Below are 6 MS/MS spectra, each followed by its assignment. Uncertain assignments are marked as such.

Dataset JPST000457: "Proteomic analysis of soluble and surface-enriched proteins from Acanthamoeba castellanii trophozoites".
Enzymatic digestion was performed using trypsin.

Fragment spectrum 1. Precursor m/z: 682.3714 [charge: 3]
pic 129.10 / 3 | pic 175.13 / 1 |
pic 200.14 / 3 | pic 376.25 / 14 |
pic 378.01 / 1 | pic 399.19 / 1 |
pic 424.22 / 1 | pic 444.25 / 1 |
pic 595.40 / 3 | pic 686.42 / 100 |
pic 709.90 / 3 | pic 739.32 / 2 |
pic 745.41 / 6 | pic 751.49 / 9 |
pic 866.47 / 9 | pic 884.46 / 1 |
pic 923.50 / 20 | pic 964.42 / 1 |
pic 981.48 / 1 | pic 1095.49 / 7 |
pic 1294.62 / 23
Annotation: 751.49 [y6] | 376.25 [y6^2+] | 709.90 [y12^2+] | 745.41 [y13^2+ +A] | 866.47 [y15^2+ +EL] | 923.50 [y16^2+ +N] | 200.14 [b2 +AK] | 1294.62 [b12]
Proposed peptide: AKNELAQHLSSDPLPLRR (strong, 90%)

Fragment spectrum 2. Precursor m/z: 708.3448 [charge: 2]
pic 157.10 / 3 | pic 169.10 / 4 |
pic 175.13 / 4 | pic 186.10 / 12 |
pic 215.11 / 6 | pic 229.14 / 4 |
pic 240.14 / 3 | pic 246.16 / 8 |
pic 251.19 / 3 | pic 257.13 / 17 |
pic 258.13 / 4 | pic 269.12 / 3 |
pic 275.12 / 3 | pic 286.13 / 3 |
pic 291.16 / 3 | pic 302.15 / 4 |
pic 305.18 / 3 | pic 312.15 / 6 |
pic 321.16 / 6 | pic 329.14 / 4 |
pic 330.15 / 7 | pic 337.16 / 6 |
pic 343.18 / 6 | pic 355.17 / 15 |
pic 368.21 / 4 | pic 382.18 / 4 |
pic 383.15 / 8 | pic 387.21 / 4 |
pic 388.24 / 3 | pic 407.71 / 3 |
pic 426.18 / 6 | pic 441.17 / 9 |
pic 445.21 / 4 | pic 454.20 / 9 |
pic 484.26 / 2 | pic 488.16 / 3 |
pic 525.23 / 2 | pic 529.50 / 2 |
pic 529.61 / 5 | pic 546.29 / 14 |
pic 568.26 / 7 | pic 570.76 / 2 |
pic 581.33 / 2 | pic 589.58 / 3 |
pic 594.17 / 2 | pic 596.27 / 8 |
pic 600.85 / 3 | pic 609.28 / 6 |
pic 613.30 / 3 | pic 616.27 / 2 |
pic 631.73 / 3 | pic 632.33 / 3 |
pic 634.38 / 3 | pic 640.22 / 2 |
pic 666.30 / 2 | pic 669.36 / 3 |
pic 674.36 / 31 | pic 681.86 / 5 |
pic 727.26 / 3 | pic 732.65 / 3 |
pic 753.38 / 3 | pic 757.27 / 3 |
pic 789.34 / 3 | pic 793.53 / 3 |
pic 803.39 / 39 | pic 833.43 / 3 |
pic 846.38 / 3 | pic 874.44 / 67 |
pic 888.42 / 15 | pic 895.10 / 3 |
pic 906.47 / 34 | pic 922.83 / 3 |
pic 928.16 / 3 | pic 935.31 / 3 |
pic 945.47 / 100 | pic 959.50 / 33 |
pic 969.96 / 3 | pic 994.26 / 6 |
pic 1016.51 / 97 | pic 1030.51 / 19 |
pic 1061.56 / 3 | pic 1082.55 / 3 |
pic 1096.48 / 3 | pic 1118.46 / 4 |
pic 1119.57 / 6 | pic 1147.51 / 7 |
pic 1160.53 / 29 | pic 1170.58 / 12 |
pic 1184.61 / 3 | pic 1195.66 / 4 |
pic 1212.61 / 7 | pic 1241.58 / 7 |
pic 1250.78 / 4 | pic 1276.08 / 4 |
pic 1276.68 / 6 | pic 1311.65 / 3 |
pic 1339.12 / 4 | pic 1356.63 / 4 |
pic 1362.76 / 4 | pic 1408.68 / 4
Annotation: 246.16 [y2 +AR] | 546.29 [y5 +ATQ] | 674.36 [y6 +Q] | 803.39 [y7 +E] | 874.44 [y8 +A] | 945.47 [y9 +A] | 613.30 [b7] | 1241.58 [b13] | 454.20 [b5-17] | 525.23 [b6-17] | 596.27 [b7-17]
Proposed peptide: AAAEQAAEQATQAR (very strong, 99%)

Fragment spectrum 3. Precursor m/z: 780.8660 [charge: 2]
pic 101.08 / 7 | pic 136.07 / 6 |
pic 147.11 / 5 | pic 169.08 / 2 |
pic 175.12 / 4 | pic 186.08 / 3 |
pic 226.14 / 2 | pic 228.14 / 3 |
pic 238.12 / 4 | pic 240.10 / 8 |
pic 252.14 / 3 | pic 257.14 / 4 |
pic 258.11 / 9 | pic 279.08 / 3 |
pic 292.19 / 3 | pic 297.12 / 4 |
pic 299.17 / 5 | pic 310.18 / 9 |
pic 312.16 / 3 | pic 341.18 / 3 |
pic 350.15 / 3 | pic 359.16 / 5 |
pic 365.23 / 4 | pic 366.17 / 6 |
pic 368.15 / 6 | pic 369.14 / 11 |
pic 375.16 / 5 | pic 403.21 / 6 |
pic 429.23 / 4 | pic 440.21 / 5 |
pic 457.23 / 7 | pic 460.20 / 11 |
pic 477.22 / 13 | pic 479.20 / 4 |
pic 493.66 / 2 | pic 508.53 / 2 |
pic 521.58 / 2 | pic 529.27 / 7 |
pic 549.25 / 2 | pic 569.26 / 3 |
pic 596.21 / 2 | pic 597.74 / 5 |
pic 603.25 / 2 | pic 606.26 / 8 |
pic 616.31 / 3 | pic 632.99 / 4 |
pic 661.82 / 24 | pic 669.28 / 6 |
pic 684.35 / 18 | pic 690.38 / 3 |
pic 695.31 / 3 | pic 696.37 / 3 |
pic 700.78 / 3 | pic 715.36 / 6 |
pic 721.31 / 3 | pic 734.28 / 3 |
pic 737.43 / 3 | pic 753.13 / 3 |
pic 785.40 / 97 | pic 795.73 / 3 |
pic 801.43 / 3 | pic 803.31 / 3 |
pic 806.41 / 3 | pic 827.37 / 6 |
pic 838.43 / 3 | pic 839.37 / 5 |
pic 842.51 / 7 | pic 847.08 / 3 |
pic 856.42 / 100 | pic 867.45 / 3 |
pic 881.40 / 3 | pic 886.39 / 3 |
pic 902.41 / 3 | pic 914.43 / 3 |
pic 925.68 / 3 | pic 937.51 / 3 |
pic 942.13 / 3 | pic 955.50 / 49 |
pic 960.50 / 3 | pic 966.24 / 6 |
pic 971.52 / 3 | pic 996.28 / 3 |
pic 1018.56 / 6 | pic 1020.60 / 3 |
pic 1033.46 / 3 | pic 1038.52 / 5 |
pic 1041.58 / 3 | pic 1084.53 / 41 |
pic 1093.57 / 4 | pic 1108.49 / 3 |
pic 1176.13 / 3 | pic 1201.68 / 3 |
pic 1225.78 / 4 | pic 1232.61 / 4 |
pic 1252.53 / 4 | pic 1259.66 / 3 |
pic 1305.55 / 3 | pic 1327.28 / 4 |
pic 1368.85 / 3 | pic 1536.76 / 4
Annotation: 310.18 [y2 +YK] | 684.35 [y6] | 785.40 [y7 +T] | 856.42 [y8 +A] | 955.50 [y9 +V] | 1084.53 [y10 +E] | 477.22 [b4] | 606.26 [b5 +E] | 838.43 [y8-18] | 937.51 [y9-18] | 661.82 [y12-18^2+] | 460.20 [b4-17] | 136.07 [a1] | 240.10 [internal-QE-18] | 258.11 [internal-QE] | 101.08 [imm(Q)]
Proposed peptide: YGQQEVATGSMVYK (strong, 90%)

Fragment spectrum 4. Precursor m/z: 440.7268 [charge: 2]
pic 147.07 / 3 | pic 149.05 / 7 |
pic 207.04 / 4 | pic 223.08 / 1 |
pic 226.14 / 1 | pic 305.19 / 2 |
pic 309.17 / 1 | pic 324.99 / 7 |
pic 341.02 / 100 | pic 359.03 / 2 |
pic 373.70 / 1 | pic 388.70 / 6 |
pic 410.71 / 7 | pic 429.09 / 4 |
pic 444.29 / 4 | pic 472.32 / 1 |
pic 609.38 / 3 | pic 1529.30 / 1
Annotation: no ion series assigned
Proposed peptide: unassigned

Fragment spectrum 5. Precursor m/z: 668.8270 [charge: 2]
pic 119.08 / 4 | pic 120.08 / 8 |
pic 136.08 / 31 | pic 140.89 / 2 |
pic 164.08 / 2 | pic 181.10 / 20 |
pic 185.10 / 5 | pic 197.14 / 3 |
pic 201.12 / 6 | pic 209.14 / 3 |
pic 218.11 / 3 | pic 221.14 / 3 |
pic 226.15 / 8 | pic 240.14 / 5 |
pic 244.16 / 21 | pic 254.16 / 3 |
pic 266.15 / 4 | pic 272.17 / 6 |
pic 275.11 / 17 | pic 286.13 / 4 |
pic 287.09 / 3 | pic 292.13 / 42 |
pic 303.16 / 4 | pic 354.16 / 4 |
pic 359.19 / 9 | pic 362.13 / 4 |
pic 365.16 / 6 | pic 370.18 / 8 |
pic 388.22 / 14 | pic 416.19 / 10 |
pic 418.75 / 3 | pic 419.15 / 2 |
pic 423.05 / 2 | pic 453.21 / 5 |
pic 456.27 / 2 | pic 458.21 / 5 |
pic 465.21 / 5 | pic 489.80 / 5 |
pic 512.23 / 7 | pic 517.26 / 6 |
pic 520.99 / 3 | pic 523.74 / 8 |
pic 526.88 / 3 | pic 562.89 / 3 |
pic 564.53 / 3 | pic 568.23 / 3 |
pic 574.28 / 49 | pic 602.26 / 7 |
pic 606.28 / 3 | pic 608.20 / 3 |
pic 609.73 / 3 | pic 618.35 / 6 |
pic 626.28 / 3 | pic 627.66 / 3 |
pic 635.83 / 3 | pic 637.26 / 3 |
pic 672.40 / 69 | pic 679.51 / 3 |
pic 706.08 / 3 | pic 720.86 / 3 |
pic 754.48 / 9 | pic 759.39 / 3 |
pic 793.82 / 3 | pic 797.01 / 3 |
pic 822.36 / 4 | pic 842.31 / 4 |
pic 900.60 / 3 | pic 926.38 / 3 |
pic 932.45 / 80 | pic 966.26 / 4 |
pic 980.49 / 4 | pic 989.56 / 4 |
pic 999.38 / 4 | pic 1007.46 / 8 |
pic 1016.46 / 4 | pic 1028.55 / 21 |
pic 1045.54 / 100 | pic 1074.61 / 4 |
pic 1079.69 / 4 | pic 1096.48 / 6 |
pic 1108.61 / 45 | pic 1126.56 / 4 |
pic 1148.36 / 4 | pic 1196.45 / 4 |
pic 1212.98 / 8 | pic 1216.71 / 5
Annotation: 388.22 [y4] | 517.26 [y5 +E] | 574.28 [y6 +G] | 932.45 [y9 +NMI] | 1045.54 [y10 +I] | 292.13 [b2 +YQ] | 458.21 [y9-17^2+] | 275.11 [b2-17] | 136.08 [imm(Y)]
Proposed peptide: YQINMIGEGSPK (strong, 85%); alternatively something else (very weak, 15%)

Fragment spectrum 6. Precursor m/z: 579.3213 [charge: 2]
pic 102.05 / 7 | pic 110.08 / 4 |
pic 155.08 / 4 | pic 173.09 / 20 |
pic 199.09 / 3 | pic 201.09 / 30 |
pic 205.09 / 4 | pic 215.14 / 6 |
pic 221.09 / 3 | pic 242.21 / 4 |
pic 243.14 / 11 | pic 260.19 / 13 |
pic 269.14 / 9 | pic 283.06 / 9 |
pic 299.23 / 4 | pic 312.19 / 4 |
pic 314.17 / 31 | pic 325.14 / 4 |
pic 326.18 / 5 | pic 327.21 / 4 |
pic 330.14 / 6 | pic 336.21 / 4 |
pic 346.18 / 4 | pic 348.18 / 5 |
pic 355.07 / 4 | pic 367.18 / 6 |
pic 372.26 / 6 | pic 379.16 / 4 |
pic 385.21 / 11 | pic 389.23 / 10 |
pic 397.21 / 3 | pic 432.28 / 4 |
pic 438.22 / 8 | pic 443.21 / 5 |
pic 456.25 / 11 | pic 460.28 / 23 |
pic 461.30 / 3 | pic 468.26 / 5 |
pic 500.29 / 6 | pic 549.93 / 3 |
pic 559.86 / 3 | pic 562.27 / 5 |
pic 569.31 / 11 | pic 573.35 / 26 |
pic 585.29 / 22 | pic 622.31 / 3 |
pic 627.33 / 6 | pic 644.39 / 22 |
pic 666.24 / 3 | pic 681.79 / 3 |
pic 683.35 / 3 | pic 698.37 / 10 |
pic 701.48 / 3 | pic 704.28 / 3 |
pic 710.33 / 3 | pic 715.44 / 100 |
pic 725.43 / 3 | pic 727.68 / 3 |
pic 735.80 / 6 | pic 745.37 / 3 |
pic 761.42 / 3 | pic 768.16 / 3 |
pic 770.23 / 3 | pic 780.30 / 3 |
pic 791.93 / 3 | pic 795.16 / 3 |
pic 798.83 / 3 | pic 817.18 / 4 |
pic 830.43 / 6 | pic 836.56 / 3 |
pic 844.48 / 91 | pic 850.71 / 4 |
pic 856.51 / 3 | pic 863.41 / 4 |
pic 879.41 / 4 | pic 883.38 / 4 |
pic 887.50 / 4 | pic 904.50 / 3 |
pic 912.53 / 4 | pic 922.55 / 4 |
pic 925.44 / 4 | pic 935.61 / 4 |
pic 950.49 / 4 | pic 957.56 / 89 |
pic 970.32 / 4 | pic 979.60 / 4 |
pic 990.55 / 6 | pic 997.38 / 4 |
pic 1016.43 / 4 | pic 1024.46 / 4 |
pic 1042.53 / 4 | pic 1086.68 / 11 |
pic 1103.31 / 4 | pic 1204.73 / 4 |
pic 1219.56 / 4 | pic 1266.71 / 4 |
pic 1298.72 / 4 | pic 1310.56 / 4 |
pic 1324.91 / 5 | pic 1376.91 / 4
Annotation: 260.19 [y2 +LK] | 389.23 [y3 +E] | 460.28 [y4 +A] | 573.35 [y5 +L] | 644.39 [y6 +A] | 715.44 [y7 +A] | 844.48 [y8 +E] | 957.56 [y9 +L] | 201.09 [b2 +AE] | 314.17 [b3 +L] | 443.21 [b4 +E] | 585.29 [b6 +AA] | 698.37 [b7 +L] | 173.09 [a2] | 327.21 [internal-AALA] | 385.21 [internal-LEAA]
Proposed peptide: AELEAALAELK (strong, 90%)